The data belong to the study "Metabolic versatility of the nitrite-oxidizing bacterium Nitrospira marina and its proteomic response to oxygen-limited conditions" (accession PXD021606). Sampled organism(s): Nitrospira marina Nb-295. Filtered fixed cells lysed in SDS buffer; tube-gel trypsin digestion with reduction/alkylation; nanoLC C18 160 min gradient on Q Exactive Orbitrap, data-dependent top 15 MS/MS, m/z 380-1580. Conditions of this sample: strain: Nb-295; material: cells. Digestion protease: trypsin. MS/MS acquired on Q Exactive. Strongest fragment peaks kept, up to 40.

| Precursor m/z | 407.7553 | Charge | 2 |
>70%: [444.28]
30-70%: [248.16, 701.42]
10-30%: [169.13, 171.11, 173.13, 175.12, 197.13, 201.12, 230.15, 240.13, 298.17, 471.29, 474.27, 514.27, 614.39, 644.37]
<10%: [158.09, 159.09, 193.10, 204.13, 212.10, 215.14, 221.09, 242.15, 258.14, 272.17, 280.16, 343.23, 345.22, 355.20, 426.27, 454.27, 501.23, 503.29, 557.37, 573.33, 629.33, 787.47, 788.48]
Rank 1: ISGIPVTK (99%)
Formula: C37H67N9O11; Theoretical neutral mass: 813.4960 Da; Intensity explained: 69%; Precursor neutral mass: 813.496 Da; Stretches of unproven order: P5-V6, T7-K8
Assigned peaks: {"y2": 248.16, "y4": 444.28, "y5": 557.37, "y6": 614.39, "y7": 701.42, "b2": 201.12, "b3": 258.14, "y4-H2O": 426.27, "b3-H2O": 240.13, "a2": 173.13, "a3": 230.15, "int(PV-CO)": 169.13, "int(GI)": 171.11, "int(PV)": 197.13, "int(PVT-H2O)": 280.16, "int(PVT)": 298.17, "int(SGIP)": 355.20}